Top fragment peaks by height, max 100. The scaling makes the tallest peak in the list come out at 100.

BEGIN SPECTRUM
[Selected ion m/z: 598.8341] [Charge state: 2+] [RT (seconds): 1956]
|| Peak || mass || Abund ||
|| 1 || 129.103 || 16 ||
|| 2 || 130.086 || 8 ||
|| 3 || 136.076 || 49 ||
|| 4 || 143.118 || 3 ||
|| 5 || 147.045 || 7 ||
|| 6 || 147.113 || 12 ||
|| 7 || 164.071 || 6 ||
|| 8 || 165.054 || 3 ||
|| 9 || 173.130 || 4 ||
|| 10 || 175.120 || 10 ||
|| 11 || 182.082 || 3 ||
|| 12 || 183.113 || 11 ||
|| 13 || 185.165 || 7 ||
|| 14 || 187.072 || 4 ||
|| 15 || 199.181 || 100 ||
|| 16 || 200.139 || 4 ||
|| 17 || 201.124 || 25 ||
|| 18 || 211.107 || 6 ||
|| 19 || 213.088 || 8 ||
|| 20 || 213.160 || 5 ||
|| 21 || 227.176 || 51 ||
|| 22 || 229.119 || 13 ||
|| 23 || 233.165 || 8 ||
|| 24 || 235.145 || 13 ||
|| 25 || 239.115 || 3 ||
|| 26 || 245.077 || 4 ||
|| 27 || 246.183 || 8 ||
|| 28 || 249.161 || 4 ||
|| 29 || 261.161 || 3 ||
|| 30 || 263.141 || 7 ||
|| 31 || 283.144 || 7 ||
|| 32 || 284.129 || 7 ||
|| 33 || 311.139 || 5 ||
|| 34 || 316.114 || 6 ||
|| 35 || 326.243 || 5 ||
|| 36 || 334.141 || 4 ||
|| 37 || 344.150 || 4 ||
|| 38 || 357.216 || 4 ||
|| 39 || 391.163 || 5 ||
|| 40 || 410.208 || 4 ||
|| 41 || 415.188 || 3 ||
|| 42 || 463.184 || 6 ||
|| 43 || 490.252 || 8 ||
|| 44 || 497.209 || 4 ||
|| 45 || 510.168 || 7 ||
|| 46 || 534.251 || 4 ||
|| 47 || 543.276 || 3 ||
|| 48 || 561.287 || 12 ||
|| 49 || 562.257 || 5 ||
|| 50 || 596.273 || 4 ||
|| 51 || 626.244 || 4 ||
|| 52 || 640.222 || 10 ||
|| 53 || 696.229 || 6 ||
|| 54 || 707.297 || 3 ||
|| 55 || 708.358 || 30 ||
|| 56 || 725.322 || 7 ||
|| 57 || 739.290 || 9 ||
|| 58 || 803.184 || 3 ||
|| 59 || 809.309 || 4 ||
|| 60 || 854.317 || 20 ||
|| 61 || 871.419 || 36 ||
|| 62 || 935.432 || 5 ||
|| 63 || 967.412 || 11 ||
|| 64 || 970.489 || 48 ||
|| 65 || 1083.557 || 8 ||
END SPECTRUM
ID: IIVYFADEVK (confident, 99%)
Modifications: none; Chemical formula: C58H89N11O16; Mass error: +4.0 ppm; Cleavages seen: 7 of 9; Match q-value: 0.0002; Neutral mass: 1195.654 Da; Stretches of unproven order: D7-E8
Fragment ions: 199.18 a2, 227.18 b2, 136.08 imm. Y, 970.49 y8, 871.42 y7, 708.36 y6, 201.12 int EV-28, 129.10 y1-18, 229.12 int EV, 235.15 int VY-28, 147.11 y1, 561.29 y5, 130.09 y1-17, 246.18 y2, 490.25 y4, 263.14 int VY, 283.14 int YF-28, 185.17 int IV-28, 463.18 int FADE, 211.11 int EV-18, 316.11 int ADE, 326.24 b3, 311.14 int YF, 213.16 int IV, 357.22 y3-18, 334.14 int FAD, 245.08 int DE, 187.07 int AD, 410.21 int VYF, 543.28 y5-18

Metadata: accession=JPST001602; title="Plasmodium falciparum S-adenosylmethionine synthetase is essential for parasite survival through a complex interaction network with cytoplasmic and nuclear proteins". Experimental condition: organism: Plasmodium falciparum; strain: NF54; extract: streptavidin pull-down of biotinylated proteins; method: nanoLC-MS/MS Orbitrap Exploris 480 DDA positive mode. The digesting enzyme was trypsin. Spectra were acquired by HCD fragmentation.